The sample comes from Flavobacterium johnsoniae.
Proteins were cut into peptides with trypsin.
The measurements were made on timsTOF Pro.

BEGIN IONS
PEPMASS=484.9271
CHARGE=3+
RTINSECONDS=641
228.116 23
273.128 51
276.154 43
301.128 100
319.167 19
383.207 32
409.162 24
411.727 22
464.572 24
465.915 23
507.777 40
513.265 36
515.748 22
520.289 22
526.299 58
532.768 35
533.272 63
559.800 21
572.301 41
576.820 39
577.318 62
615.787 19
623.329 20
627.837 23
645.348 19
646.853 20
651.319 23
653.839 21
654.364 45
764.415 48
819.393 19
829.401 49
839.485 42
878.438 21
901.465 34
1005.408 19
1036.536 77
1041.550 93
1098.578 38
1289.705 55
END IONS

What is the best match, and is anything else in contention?
YHLAEK[Carbamidomethyl]QHIEK
ID confidence: 0.90
Close rivals: -

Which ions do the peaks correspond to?
y2 276.154, b2 301.128, y5-NH3^2 319.167, y6-NH3^2 411.727, y8^2 520.289, y4 526.299, b8^2 532.768, y9^2 576.820, y10^2 645.348, b10^2 653.839, y5 654.364, y6 839.485, y10 1289.705

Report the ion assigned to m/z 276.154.
Peak m/z 276.154 -> y2: the last 2 residues (EK), charge 1+.

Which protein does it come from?
L-glutamate gamma-semialdehyde dehydrogenase (BKM63_09760, A0A1J7CK39), residues 73 to 83 (other genes whose proteins hold it: 1).